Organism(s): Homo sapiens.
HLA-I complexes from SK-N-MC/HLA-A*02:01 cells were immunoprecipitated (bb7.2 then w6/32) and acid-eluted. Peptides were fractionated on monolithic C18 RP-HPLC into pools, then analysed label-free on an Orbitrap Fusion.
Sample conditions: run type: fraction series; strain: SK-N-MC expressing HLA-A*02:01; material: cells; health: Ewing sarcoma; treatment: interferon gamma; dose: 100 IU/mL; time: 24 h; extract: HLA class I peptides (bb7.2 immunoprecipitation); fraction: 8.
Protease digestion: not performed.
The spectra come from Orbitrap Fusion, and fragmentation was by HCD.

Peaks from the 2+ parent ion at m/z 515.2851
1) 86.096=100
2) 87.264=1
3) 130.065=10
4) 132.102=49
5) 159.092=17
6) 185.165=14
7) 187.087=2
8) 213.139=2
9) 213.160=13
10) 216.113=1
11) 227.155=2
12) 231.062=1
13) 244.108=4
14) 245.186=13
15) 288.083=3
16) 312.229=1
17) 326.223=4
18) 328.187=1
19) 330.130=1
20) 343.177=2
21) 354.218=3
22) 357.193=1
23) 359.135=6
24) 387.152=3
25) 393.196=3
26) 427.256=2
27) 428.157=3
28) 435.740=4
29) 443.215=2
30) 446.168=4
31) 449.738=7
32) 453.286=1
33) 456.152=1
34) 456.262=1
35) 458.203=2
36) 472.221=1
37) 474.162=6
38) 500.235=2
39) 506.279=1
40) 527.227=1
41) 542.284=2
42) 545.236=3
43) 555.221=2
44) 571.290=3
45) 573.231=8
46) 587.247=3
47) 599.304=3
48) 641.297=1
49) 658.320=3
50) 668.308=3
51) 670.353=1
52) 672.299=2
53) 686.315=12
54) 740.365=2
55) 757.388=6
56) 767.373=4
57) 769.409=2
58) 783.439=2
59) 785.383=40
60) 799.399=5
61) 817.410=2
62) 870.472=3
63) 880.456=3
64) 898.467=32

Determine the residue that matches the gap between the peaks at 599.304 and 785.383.
Delta = 186.079; match: tryptophan (W) (residue mass 186.079).

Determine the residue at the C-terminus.
It is leucine or isoleucine (L/I).

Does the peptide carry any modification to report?
The answer is no.

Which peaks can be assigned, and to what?
y1 +L 132.102, y2 +I 245.186, y7 817.410, b2 +VL 213.160, b3 +V 312.229, b4 +D 427.256, b5 +D 542.284, b6 +G 599.304, b7 +W 785.383, b8 +I 898.467, y7-H2O 799.399, b7-H2O 767.373, b8-H2O 880.456, a2 185.165, a7 757.388, a8 870.472, precursor-H2O 2+ 506.279, int GW-CO 216.113, int DD 231.062, int GW 244.108, int DDG 288.083, int LVD 328.187, int VDD 330.130, int GWI 357.193, int DGW 359.135, int VDDG 387.152, int LVDD 443.215, int DGWI 472.221, int DDGW 474.162, imm(L/I) 86.096, imm(W) 159.092

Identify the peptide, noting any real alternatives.
* VLVDDGWIL | 0.99

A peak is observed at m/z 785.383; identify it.
You are looking at b7 at m/z 785.383, which corresponds to the first 7 residues (VLVDDGW), charge 1+.

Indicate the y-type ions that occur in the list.
y1, y2 and y7.

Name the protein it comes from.
Prolyl endopeptidase-like (PREPL, Q4J6C6), residues 496 to 504.